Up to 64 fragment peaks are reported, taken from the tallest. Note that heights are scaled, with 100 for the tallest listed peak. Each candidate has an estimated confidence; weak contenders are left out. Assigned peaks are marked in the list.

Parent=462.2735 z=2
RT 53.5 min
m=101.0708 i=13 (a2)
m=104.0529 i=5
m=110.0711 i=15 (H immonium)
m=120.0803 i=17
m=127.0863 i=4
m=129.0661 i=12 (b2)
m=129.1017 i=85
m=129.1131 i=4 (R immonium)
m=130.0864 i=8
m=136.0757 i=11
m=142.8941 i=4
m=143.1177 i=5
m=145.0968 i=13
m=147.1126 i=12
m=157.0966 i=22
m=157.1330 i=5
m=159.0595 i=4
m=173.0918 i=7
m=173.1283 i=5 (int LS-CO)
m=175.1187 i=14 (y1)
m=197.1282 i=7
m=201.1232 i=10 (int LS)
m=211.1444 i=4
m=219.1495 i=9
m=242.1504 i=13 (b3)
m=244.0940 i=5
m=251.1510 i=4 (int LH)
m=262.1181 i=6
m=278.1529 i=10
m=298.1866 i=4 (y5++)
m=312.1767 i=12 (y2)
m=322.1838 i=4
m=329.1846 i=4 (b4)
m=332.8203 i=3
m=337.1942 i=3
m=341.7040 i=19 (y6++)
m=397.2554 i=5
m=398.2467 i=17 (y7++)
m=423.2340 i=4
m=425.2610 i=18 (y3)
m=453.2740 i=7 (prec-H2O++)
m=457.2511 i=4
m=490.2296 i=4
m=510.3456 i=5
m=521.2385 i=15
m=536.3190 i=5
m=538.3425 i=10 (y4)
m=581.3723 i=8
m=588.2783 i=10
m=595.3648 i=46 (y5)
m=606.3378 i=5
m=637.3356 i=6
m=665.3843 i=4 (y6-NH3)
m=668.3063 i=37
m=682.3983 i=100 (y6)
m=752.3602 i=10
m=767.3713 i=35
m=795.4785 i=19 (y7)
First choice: GALSGLLHR
ID confidence: confident
Not ruled out: none in contention
Precursor error: -2.6 ppm
Share of listed intensity explained: 46%
Bond coverage: 7 of 8
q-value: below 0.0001
From protein: Trifunctional enzyme subunit beta, mitochondrial (Hadhb, A0A8C2MCX5)
Species: Cricetulus griseus
Measured neutral mass: 922.532 Da

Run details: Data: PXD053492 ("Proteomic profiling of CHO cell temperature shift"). Organism: Cricetulus griseus. Experimental condition: strain: CHO-K1 (monoclonal antibody producing); material: cells; medium: SFM-II; treatment: temperature shift to 31 °C. Peptides were produced with trypsin as the protease. MS instrument: Orbitrap Eclipse | fragmentation: HCD.